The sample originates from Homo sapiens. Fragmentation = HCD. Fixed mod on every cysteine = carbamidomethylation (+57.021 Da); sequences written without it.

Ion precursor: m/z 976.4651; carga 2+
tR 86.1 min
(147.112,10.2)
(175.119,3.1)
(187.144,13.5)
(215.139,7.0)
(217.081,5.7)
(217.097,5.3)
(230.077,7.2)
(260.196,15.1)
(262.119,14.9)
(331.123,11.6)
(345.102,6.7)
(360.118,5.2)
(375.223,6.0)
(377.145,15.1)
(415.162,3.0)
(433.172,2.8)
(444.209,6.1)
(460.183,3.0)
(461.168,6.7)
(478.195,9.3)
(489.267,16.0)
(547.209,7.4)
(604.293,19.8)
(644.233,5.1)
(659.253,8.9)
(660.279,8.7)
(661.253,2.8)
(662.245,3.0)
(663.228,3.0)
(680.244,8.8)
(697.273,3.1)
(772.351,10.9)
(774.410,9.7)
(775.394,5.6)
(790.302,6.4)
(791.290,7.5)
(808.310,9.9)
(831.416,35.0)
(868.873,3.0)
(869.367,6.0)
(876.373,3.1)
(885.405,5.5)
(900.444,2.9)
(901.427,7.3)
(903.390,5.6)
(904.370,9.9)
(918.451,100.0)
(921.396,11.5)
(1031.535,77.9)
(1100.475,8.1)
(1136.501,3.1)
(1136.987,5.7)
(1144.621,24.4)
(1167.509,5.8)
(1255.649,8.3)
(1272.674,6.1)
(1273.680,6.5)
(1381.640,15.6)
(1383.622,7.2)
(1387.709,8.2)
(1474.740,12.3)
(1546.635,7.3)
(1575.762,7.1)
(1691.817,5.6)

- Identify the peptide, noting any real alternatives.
  FNDTSDQIISGGIDNDIK [confident]

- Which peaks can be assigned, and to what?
  147.11 → y1
217.08 → internal DT
230.08 → internal ND
260.20 → y2
262.12 → b2
331.12 → internal NDT
345.10 → internal DND
360.12 → b3-NH3
375.22 → y3
377.15 → b3
444.21 → internal SDQI
460.18 → b4-H2O
461.17 → b4-NH3
478.20 → b4
489.27 → y4
547.21 → b5-H2O
604.29 → y5
662.25 → b6-H2O
663.23 → b6-NH3
680.24 → b6
774.41 → y7
790.30 → b7-H2O
791.29 → b7-NH3
808.31 → b7
831.42 → y8
900.44 → y9-H2O
901.43 → y9-NH3
903.39 → b8-H2O
904.37 → b8-NH3
918.45 → y9
921.40 → b8
1031.54 → y10
1144.62 → y11
1255.65 → y12-NH3
1272.67 → y12
1273.68 → y12 M+1
1387.71 → y13
1474.74 → y14
1575.76 → y15